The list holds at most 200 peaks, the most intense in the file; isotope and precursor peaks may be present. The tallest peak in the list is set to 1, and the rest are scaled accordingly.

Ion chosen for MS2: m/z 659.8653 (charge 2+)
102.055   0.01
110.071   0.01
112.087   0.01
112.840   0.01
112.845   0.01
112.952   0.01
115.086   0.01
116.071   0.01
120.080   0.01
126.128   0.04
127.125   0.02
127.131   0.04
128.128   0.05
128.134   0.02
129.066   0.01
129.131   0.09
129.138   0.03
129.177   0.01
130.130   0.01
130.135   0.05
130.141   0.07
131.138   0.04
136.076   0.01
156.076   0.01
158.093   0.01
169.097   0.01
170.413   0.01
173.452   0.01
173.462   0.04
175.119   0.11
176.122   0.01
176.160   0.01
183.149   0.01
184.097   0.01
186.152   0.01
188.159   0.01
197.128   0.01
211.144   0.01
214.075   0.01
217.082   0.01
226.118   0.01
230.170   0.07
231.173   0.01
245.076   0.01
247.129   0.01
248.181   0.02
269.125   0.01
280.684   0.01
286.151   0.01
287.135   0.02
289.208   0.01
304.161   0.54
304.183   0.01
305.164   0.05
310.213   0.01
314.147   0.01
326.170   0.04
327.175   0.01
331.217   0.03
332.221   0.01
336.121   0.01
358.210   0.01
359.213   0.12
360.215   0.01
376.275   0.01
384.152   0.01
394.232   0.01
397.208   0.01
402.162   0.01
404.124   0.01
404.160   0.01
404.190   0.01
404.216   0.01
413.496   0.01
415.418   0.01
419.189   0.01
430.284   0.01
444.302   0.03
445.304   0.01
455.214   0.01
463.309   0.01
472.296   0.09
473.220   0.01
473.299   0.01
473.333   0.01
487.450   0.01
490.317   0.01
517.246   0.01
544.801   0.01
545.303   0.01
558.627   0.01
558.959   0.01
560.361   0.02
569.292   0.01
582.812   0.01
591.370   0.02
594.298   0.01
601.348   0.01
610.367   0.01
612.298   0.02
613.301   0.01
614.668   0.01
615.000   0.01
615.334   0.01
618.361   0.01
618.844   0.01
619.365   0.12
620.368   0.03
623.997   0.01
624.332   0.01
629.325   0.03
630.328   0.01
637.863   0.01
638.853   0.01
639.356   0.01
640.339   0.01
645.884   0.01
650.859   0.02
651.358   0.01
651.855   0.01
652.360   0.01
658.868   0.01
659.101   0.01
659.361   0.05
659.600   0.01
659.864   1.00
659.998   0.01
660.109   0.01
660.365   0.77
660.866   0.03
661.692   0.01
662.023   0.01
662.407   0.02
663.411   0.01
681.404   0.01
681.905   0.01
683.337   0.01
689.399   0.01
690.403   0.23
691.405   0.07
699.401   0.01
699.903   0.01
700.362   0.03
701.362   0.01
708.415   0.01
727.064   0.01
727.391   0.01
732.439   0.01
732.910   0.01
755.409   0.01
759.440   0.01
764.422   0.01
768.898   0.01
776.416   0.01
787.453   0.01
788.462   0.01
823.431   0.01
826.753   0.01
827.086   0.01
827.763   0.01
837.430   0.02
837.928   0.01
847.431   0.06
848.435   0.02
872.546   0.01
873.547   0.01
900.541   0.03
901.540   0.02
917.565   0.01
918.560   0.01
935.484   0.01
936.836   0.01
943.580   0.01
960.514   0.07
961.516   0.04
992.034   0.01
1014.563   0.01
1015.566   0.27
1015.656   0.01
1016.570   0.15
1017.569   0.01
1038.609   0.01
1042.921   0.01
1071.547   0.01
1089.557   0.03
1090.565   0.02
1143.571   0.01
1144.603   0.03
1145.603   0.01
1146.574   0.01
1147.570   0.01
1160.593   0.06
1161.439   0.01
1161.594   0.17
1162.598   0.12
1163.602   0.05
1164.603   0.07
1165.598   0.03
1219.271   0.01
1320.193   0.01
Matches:
1. [+229.1629]-EIFAPLDER: 99%
Monoisotopic mass: 1317.7132 Da | Error: +2.2 ppm | Cleavages seen: 8 of 8 | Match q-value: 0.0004 | Source protein: Syntaxin-binding protein 6 (STXBP6, Q8NFX7) | Location: 10-18 | Species: Homo sapiens | Order not fixed by the main ion series: none
Peak labels:
y1	175.119
y2	304.161
y3	419.189
y5	629.325
y6	700.362
y7	847.431
y8	960.514
b1	359.213
b2	472.296
b3	619.365
b4	690.403
b5	787.453
b6	900.541
b7	1015.566
b8	1144.603
y1-NH3	158.093
y2-H2O	286.151
y2-NH3	287.135
y3-NH3	402.162
y5-NH3	612.298
y6-NH3	683.337
a1	331.217
a2	444.302
a3	591.370
a4	662.407
a6	872.546
prec-H2O^2	650.859
prec^2	659.864
internal AP	169.097
internal PL-CO	183.149
internal PL	211.144
internal DE-CO	217.082
internal DE	245.076
internal PLD	326.170
internal APLD	397.208
internal PLDE	455.214
imm E	102.055
imm R-NH3	112.087
imm F	120.080
cleaved tag	230.170
reporter	126.128
reporter	127.125
reporter	127.131
reporter	128.128
reporter	128.134
reporter	129.131
reporter	129.138
reporter	130.130
reporter	130.135
reporter	130.141
reporter	131.138
y1 isotope	176.122
cleaved tag isotope	231.173
y2 isotope	305.164
internal PLD isotope	327.175
a1 isotope	332.221
b1 isotope	360.215
a2 isotope	445.304
b2 isotope	473.299
y5-NH3 isotope	613.301
b3 isotope	620.368
y5 isotope	630.328
prec-H2O^2 isotope	651.358
prec-H2O^2 2nd isotope	651.855
prec-H2O^2 3rd isotope	652.360
prec^2 isotope	660.365
prec^2 2nd isotope	660.866
a4 isotope	663.411
b4 isotope	691.405
y6 isotope	701.362
b5 isotope	788.462
y7 isotope	848.435
a6 isotope	873.547
b6 isotope	901.540
y8 isotope	961.516
b7 isotope	1016.570
b7 2nd isotope	1017.569
b8 isotope	1145.603

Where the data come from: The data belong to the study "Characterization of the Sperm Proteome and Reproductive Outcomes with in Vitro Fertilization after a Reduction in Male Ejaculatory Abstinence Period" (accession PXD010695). Sample: Homo sapiens. Sample details: material: sperm from semen; clinical group: normal. Protease used: trypsin. How were the spectra acquired? On Orbitrap Fusion, using HCD.